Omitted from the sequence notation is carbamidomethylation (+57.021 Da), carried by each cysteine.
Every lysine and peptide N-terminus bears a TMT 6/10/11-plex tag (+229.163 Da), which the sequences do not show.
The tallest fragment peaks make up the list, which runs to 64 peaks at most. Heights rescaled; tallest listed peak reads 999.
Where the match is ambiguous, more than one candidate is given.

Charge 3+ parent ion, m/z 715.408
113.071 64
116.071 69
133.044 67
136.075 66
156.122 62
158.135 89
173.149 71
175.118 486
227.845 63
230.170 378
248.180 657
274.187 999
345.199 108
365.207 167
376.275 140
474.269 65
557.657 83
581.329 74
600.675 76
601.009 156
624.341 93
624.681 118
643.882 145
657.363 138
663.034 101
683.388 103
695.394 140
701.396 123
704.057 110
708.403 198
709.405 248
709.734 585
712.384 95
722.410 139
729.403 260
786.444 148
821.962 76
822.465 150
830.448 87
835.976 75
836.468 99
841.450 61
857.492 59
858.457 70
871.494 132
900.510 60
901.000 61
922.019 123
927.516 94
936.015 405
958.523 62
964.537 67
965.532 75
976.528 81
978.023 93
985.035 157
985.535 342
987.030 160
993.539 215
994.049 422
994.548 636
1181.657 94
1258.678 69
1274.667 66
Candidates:
1. DRLDEVKEQVAEVR: almost certain
Mods: only the fixed ones
Monoisotopic mass: 2143.2003 Da
Share of listed intensity explained: 55%
Cleavages seen: 11 of 13
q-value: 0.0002
Measured neutral mass: 2143.202 Da
Residues whose order the peaks leave open: L3-D4, V6-K7
Matched peaks:
mz,ion
175.118,y1
230.170,intact tag
274.187,y2
345.199,b1
365.207,b4 2+
474.269,y4
600.675,y13 3+
601.009,y13 3+ iso1
643.882,y9 2+
683.388,y6-H2O
701.396,y6
708.403,y10 2+
709.405,parent-H2O 3+
709.734,parent-NH3 3+
712.384,b4-NH3
722.410,b8 2+
729.403,b4
786.444,b9 2+
822.465,y12 2+
830.448,y7
835.976,b10 2+
858.457,b5
871.494,b11 2+
900.510,y13 2+
927.516,b12-NH3 2+
936.015,b12 2+
976.528,b13-H2O 2+
985.535,b13 2+

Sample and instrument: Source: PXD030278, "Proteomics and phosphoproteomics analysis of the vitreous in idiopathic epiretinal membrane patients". Organism of origin: Homo sapiens. The sample: material: vitreous humor. Proteins were cut into peptides with trypsin. Acquired on Orbitrap Exploris 480 with HCD.